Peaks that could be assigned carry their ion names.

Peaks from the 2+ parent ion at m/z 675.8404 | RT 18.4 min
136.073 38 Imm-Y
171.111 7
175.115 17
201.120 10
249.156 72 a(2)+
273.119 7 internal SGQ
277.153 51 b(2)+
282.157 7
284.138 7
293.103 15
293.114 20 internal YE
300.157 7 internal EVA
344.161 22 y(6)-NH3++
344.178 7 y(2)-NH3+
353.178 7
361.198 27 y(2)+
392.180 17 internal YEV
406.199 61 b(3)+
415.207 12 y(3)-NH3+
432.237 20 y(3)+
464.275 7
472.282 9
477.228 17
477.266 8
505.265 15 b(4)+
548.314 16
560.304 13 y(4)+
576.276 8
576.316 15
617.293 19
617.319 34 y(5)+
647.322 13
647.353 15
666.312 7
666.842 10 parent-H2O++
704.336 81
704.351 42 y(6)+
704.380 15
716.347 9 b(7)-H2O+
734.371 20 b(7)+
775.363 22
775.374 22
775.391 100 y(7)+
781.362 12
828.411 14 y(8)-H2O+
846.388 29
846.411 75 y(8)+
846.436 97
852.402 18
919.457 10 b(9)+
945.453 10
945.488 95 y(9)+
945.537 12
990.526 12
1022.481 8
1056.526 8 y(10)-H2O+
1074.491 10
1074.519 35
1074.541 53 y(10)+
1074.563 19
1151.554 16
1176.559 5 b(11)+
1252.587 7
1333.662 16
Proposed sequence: LYEVAASGQAWR
Match confidence: almost certain, 99%
Modified residues: none
Monoisotopic mass: 1349.6728 Da
Precursor mass error: -4.8 ppm
Matched intensity: 57%
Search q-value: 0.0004

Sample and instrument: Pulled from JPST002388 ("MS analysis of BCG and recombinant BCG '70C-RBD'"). The sample: organism: Mycobacterium bovis BCG; medium: Sauton medium; extract: SDS-PAGE gel band, in-gel trypsin digest. Digested with trypsin. The mass spectrometer was TripleTOF 5600.